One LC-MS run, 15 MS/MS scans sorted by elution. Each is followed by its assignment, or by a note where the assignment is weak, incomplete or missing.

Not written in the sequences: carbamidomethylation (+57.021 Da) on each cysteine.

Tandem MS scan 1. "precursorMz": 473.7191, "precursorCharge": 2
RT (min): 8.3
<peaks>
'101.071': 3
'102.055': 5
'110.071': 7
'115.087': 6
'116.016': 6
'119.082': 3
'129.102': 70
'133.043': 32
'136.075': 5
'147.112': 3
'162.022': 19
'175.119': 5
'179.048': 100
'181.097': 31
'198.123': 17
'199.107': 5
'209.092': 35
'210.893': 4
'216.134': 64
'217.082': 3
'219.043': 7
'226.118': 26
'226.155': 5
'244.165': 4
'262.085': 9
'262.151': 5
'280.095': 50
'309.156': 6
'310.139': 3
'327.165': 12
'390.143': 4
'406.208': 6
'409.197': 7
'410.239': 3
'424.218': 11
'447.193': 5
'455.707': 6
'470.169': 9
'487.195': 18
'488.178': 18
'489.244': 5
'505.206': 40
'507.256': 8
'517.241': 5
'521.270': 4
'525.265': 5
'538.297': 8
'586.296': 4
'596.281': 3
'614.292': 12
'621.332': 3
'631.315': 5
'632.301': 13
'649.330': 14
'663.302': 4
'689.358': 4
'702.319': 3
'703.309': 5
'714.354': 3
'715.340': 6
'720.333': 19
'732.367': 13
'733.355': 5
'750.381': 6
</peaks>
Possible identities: unassigned

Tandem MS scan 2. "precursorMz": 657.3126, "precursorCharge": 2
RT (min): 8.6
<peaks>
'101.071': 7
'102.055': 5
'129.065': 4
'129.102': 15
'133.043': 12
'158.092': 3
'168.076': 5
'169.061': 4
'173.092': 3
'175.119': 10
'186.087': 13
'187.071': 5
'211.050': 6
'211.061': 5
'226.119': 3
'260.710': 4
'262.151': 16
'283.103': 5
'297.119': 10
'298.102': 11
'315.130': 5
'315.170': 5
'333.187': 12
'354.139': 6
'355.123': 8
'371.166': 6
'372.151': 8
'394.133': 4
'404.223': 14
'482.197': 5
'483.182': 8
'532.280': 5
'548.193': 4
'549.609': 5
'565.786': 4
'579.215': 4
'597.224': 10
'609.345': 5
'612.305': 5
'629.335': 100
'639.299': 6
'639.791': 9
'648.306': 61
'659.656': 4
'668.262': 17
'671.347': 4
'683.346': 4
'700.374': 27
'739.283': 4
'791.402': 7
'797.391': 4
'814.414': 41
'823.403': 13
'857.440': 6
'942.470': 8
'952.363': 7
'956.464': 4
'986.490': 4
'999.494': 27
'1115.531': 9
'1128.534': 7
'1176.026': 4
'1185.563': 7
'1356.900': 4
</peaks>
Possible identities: unidentified

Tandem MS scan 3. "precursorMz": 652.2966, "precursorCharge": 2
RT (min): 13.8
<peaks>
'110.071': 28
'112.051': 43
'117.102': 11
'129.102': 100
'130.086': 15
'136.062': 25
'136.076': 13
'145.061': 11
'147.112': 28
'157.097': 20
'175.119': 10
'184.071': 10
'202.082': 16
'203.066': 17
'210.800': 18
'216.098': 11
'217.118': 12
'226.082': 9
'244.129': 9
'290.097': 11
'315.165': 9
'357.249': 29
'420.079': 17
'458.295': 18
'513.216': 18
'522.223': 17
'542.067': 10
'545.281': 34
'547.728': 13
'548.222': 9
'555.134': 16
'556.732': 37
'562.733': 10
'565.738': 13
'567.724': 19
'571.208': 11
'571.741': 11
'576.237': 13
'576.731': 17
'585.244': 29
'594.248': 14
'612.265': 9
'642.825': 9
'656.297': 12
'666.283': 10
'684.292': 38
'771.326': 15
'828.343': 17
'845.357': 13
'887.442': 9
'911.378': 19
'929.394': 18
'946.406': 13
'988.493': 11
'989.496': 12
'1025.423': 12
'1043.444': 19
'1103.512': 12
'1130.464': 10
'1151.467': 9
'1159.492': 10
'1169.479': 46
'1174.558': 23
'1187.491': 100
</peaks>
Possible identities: unassigned

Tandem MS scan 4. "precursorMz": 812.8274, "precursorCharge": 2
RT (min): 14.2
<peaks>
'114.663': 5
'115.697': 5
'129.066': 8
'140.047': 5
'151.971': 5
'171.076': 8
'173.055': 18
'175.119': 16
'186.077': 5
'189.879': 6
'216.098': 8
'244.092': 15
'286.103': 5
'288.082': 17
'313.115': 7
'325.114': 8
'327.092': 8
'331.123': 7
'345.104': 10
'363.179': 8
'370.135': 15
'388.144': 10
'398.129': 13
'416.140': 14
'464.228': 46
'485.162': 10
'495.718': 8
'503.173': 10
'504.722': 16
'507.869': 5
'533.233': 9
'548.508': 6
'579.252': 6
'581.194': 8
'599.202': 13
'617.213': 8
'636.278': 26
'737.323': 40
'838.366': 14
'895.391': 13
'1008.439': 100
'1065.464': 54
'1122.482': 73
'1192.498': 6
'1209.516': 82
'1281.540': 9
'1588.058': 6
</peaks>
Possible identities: no peptide assigned

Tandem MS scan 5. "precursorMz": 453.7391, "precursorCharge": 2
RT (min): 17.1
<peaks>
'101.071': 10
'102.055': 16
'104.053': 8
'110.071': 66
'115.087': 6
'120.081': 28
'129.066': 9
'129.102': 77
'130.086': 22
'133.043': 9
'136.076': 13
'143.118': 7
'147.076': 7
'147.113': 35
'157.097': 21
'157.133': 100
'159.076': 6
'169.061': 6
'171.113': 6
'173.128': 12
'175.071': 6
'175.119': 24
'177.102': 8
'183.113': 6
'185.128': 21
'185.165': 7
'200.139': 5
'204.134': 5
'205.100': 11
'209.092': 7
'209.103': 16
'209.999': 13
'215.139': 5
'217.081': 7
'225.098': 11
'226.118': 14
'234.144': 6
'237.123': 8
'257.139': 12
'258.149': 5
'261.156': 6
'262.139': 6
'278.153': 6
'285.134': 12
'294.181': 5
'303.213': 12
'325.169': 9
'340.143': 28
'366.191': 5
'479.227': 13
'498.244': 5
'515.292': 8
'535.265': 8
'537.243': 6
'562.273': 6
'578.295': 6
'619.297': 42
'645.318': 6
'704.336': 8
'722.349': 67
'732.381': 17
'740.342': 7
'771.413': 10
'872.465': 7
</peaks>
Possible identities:
#1 AIGSVSNMK (prob. 0.95)
Interpreted peaks: 104.053 Imm-M | 129.102 y1-H2O | 130.086 y1-NH3 | 147.113 y1 | 157.133 a2 | 185.128 b2 | 278.153 y2 | 479.227 y4 | 578.295 y5 | 704.336 y7-H2O | 722.349 y7

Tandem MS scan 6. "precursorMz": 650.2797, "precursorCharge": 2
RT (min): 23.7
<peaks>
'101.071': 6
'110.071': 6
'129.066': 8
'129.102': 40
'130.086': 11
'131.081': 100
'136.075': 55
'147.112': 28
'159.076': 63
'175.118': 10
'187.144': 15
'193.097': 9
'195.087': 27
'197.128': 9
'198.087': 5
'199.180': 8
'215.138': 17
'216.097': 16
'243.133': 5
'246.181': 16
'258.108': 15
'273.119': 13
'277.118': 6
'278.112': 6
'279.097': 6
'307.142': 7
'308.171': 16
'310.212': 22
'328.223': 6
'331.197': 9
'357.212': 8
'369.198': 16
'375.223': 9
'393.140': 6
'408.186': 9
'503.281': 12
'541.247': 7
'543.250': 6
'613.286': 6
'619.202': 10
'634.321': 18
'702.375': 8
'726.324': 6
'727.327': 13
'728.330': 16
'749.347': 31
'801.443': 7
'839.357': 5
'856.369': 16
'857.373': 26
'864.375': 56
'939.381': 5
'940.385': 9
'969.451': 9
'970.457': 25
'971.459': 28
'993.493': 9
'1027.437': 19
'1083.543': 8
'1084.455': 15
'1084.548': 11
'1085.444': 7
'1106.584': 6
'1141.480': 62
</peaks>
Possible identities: unidentified

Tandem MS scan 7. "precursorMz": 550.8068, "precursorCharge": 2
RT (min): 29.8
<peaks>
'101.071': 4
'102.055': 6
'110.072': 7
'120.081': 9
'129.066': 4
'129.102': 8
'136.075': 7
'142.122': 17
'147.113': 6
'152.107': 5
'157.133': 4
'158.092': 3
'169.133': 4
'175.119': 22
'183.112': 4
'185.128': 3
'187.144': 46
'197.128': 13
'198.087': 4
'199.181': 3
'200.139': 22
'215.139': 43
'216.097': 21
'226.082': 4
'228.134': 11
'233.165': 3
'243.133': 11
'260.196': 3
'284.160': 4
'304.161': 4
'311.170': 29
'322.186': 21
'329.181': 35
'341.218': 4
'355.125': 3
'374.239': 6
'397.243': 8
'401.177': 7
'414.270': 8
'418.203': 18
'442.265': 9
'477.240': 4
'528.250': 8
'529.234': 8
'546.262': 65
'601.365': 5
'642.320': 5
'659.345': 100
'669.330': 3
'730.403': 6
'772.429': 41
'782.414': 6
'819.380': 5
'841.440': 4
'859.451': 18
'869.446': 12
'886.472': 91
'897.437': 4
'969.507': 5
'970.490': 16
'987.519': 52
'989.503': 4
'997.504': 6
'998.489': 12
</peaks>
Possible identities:
#1 ITNLLQNER (prob. 0.99)
Interpreted peaks: 101.071 Imm-Q | 102.055 Imm-E | 158.092 y1-NH3 | 175.119 y1 | 187.144 a2 | 197.128 b2-H2O | 198.087 internal-TN-H2O | 200.139 internal-NL-CO | 215.139 b2 | 216.097 internal-TN | 228.134 internal-NL | 304.161 y2 | 311.170 b3-H2O | 329.181 b3 | 341.218 internal-NLL | 401.177 y3-NH3 | 414.270 a4 | 418.203 y3 | 442.265 b4 | 528.250 y4-H2O | 529.234 y4-NH3 | 546.262 y4 | 642.320 y5-NH3 | 659.345 y5 | 772.429 y6 | 869.446 y7-NH3 | 886.472 y7 | 969.507 y8-H2O | 970.490 y8-NH3 | 987.519 y8

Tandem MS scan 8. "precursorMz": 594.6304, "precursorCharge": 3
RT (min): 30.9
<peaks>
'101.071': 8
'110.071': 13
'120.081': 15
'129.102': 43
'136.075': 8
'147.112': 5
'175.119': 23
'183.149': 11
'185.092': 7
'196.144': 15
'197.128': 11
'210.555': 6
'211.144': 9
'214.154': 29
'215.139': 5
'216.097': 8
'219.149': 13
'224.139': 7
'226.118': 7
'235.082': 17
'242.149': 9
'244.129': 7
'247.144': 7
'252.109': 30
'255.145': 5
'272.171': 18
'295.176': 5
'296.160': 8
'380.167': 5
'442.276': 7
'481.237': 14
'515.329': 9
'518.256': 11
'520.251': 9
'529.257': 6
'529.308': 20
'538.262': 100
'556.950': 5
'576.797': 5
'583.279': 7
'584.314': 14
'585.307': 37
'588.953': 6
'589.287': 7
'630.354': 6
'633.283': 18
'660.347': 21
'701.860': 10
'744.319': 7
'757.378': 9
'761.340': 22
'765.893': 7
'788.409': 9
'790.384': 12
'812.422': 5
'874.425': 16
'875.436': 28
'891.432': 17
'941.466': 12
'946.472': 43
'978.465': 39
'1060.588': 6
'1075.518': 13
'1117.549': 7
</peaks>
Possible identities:
#1 NHQSVVDKLQDEVDR (prob. 0.99)
Interpreted peaks: 101.071 Imm-Q | 110.071 Imm-H | 175.119 y1 | 235.082 b2-NH3 | 252.109 b2 | 380.167 b3 | 518.256 y4 | 588.953 precursor-NH3^3+ | 589.287 precursor-NH3^3+ 13C | 633.283 y5 | 701.860 y12^2+ | 744.319 y6-NH3 | 757.378 y13-NH3^2+ | 761.340 y6 | 765.893 y13^2+ | 874.425 y7 | 891.432 b8-NH3 | 1117.549 y9

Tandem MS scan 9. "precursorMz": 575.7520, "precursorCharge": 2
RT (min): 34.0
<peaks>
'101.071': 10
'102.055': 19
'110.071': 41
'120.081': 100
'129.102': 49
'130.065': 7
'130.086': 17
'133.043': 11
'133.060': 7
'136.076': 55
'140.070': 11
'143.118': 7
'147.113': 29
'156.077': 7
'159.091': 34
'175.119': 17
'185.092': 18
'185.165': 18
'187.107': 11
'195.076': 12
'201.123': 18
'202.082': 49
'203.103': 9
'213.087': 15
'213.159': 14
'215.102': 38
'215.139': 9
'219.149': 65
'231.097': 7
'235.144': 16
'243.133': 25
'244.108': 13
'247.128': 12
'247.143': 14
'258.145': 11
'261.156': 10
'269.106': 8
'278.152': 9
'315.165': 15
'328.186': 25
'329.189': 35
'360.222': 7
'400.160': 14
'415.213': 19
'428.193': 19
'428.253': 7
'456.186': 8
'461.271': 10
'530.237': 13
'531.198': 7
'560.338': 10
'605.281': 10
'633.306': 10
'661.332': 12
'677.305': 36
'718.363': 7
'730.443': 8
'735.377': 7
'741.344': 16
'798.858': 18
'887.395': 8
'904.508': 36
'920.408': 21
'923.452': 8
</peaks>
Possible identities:
#1 ETGWFDHMK (prob. 0.99)
Interpreted peaks: 102.055 a1 | 110.071 Imm-H | 120.081 Imm-F | 129.102 y1-H2O | 130.086 y1-NH3 | 147.113 y1 | 159.091 Imm-W | 203.103 a2 | 213.087 b2-H2O | 231.097 b2 | 278.152 y2 | 400.160 internal-FDH | 415.213 y3 | 456.186 b4-H2O | 530.237 y4 | 531.198 internal-FDHM | 677.305 y5 | 920.408 y7

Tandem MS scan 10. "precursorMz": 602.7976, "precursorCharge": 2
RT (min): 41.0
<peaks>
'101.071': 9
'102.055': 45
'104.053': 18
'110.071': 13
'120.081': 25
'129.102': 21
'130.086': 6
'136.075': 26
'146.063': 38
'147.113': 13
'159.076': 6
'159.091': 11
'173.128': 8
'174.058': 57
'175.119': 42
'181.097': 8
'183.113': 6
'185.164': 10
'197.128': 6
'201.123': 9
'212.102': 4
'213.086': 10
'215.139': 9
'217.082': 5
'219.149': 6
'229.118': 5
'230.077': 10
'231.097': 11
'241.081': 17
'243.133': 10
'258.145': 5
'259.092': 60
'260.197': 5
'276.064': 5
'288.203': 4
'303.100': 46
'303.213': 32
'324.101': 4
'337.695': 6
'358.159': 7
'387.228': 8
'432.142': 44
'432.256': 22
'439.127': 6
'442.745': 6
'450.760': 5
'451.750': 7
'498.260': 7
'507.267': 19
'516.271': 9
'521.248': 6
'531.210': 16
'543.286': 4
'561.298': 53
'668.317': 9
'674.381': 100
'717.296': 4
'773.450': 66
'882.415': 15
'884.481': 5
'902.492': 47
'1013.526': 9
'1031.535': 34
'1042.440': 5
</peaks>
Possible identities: unknown

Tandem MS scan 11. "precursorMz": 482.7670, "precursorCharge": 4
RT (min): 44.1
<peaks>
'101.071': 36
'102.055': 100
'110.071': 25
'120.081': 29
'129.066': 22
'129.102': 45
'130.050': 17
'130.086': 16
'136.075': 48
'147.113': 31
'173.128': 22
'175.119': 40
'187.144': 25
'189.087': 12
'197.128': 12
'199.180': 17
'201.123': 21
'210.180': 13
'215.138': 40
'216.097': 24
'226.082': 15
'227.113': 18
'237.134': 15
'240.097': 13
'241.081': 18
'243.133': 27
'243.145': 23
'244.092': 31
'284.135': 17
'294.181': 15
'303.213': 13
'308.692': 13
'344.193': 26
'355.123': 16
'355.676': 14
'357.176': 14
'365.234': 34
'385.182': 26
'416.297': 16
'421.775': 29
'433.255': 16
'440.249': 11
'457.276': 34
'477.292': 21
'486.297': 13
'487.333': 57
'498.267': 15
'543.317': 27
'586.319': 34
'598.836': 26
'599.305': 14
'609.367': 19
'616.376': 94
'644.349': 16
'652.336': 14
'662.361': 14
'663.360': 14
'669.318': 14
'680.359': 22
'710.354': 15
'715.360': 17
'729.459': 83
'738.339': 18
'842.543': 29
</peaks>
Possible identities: no reliable match

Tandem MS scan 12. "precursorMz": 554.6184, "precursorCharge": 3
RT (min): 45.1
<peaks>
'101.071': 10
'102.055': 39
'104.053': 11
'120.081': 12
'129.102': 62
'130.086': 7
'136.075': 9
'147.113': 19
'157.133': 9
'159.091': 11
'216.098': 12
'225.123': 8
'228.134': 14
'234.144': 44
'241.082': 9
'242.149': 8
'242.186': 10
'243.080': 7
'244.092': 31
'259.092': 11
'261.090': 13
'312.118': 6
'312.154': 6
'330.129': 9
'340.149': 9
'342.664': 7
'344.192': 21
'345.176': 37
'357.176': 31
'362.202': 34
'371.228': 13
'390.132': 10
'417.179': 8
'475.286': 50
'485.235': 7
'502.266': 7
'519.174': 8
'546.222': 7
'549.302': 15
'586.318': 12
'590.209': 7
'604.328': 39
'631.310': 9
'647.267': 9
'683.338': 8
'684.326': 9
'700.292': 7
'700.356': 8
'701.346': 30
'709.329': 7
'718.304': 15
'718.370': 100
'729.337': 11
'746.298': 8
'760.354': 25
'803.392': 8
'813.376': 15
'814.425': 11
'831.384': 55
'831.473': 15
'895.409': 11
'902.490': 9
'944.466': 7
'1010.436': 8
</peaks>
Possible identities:
#1 IKEMEEALNELQSK (prob. 0.99)
Interpreted peaks: 101.071 Imm-Q | 102.055 Imm-E | 104.053 Imm-M | 129.102 y1-H2O | 130.086 y1-NH3 | 147.113 y1 | 216.098 internal-QS | 228.134 internal-LN | 234.144 y2 | 241.082 internal-EE-H2O | 242.149 internal-LQ | 242.186 b2 | 243.080 internal-EM-H2O | 244.092 internal-NE | 259.092 internal-EE | 261.090 internal-EM | 312.118 internal-EEA-H2O | 330.129 internal-EEA | 344.192 y3-H2O | 345.176 y3-NH3 | 357.176 internal-LNE | 362.202 y3 | 371.228 b3 | 390.132 internal-EME | 475.286 y4 | 485.235 internal-NELQ | 502.266 b4 | 519.174 internal-EMEE | 586.318 y5-H2O | 604.328 y5 | 631.310 b5 | 700.356 y6-H2O | 701.346 y6-NH3 | 718.370 y6 | 760.354 b6 | 803.392 a7 | 813.376 b7-H2O | 814.425 y7-NH3 | 831.384 b7 | 902.490 y8 | 944.466 b8

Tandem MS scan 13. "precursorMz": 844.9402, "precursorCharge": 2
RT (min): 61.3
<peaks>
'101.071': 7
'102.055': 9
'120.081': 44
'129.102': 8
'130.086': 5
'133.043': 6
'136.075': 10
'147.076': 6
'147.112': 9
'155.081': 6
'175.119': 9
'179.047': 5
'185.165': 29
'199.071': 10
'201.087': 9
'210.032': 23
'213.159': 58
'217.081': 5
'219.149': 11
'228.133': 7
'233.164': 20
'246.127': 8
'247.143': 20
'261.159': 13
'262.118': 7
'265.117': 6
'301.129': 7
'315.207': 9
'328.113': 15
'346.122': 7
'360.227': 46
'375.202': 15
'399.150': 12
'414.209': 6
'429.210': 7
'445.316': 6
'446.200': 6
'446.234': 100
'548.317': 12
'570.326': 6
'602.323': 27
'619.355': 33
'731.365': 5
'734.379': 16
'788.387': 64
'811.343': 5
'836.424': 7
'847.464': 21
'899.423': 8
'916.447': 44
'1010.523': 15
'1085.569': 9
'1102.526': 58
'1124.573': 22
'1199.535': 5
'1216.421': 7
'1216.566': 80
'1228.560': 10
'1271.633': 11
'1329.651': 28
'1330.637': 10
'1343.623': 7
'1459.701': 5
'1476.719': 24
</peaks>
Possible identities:
#1 IVFINWQGEGVPSSR (prob. 0.99)
Interpreted peaks: 101.071 Imm-Q | 102.055 Imm-E | 120.081 Imm-F | 175.119 y1 | 185.165 a2 | 213.159 b2 | 219.149 internal-VF-CO | 228.133 internal-IN | 233.164 internal-FI-CO | 247.143 internal-VF | 261.159 internal-FI | 301.129 internal-NW | 360.227 b3 | 375.202 internal-FIN | 414.209 internal-INW | 429.210 y4-NH3 | 446.234 y4 | 570.326 b5-NH3 | 602.323 y6 | 731.365 y7 | 788.387 y8 | 836.424 precursor-NH3^2+ | 899.423 y9-NH3 | 916.447 y9 | 1102.526 y10 | 1199.535 y11-NH3 | 1216.566 y11 | 1329.651 y12 | 1459.701 y13-NH3 | 1476.719 y13

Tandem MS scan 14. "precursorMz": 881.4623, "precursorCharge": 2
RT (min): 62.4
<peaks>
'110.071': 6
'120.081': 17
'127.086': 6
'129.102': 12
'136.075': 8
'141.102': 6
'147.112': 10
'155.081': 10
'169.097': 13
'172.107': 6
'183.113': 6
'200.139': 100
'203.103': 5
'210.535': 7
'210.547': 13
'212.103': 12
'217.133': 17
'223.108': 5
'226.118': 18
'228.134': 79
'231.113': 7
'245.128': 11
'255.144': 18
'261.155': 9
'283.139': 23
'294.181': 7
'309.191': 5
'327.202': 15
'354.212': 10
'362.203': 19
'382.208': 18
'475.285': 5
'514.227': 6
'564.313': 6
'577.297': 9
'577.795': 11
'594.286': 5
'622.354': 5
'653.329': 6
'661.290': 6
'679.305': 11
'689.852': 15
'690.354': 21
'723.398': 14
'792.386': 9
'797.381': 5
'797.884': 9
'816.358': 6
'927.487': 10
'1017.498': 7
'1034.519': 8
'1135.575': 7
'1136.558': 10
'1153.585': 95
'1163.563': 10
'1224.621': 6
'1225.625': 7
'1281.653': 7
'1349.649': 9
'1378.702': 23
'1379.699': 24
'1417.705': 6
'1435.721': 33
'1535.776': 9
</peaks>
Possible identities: unknown

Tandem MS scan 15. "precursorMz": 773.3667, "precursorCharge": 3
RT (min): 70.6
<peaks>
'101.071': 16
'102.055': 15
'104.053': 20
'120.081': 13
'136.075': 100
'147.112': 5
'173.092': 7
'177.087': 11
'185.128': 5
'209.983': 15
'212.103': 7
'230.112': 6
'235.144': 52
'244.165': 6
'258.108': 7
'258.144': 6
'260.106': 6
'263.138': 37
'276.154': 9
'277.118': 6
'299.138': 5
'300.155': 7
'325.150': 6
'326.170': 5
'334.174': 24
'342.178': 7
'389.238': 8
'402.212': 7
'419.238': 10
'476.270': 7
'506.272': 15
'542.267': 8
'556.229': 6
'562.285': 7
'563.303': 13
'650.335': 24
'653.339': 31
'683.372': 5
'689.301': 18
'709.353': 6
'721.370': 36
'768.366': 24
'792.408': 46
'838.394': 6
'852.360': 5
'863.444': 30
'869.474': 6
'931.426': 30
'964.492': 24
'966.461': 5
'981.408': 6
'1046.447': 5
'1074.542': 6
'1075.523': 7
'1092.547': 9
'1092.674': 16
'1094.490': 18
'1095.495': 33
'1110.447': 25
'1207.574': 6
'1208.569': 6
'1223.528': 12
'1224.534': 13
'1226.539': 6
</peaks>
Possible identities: no reliable match
Seems to contain ions of: RADQAM[Oxidation]YEELYYDFSPFR/3 at m/z 773.01, with 419.238 y3 | 506.272 y4 | 542.267 b5 | 653.339 y5 | 689.301 b6 | 768.366 y6 | 931.426 y7 | 981.408 b8 | 1094.490 y8 | 1110.447 b9 | 1207.574 y9 | 1223.528 b10

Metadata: Sample source (organism): Actinia fragacea. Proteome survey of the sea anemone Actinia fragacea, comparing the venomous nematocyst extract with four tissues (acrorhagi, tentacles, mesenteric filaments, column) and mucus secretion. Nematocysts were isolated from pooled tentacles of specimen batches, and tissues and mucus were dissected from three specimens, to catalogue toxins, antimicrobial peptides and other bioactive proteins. Experimental condition: extract: SDT buffer protein extract, trypsin digest. Digestion enzyme: trypsin. The instrument was Q Exactive HF.